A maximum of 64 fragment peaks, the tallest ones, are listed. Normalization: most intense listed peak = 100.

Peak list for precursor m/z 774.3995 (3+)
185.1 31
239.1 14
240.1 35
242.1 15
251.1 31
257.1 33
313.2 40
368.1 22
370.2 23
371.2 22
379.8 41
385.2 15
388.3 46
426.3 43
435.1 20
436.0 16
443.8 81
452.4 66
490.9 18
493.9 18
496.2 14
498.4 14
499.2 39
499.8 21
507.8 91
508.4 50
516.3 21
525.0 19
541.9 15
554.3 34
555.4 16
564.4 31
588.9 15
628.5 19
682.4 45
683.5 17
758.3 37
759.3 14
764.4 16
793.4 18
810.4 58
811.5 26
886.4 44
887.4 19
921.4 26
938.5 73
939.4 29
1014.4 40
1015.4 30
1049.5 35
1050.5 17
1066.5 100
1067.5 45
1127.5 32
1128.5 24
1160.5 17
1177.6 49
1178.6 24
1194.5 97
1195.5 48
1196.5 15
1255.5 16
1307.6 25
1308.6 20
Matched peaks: 185.1 is y1, 251.1 is b2, 313.2 is y2, 370.2 is b3-H2O, 379.8 is b6++, 388.3 is b3, 426.3 is y3, 443.8 is b7++, 507.8 is b8++, 516.3 is b4, 554.3 is y4, 555.4 is y4 isotope, 564.4 is b9++, 628.5 is b10++, 682.4 is y5, 683.5 is y5 isotope, 758.3 is b6, 759.3 is b6 isotope, 793.4 is y6-NH3, 810.4 is y6, 811.5 is y6 isotope, 886.4 is b7, 887.4 is b7 isotope, 921.4 is y7-NH3, 938.5 is y7, 939.4 is y7 isotope, 1014.4 is b8, 1015.4 is b8 isotope, 1066.5 is y8, 1067.5 is y8 isotope, 1127.5 is b9, 1128.5 is b9 isotope, 1194.5 is y9, 1195.5 is y9 isotope, 1255.5 is b10, 1307.6 is y10, 1308.6 is y10 isotope
ID: LHHQNQQQIQQQQQQLQR[Label:13C(6)15N(4)] (99%)
Modifications: a heavy SILAC label on R18
Elemental formula: C89[13C]6H155N33[15N]4O31
Monoisotopic mass: 2320.1772 Da
Explained intensity: 69%
Protein's organism: Homo sapiens
Neutral mass: 2320.177 Da

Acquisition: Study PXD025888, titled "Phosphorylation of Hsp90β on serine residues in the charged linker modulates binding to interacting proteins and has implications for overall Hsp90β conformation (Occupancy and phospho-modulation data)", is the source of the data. Sample species: Homo sapiens. The instrument was Orbitrap Fusion. Expect fragment mass errors of up to 0.5 m/z.